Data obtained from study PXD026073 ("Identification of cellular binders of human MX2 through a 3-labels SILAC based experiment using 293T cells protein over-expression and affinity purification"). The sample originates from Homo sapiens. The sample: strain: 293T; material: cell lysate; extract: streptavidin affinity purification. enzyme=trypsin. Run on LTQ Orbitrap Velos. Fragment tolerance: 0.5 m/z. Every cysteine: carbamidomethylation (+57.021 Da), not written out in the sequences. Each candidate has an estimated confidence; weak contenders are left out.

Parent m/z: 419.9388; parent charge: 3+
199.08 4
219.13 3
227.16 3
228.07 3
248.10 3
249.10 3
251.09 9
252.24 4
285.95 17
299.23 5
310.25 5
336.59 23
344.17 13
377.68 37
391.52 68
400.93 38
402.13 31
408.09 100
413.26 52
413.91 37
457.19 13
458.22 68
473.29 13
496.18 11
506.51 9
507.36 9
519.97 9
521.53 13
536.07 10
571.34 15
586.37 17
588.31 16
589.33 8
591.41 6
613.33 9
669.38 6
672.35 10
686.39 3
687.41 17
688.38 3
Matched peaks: 458.22 y4; 571.34 y5 +I; 672.35 y6 +T; 336.59 y6^2; 506.51 y9^2 +ILL; 473.29 b4; 586.37 b5 +L; 687.41 b6 +T; 344.17 b6^2; 400.93 b7^2 +I; 669.38 b6-H2O; 219.13 a2; 413.91 parent-H2O^3; 688.38 b6+i
Best match: K(+4.03)NILLTIGSYK(+4.03)
Chance of being right: 0.99
Mods: a SILAC label on K1 and a SILAC label on K11
Chemical formula: C58H92[2H]8N14O16
Intensity explained: 38%
Cleavages seen: 5 of 10
Protein match: Multifunctional protein CAD (CAD, P27708)
Protein positions: 1313-1323
Species: Homo sapiens
Measured neutral mass: 1256.795 Da
Order not shown by the fragments: K1-N2, G8-K11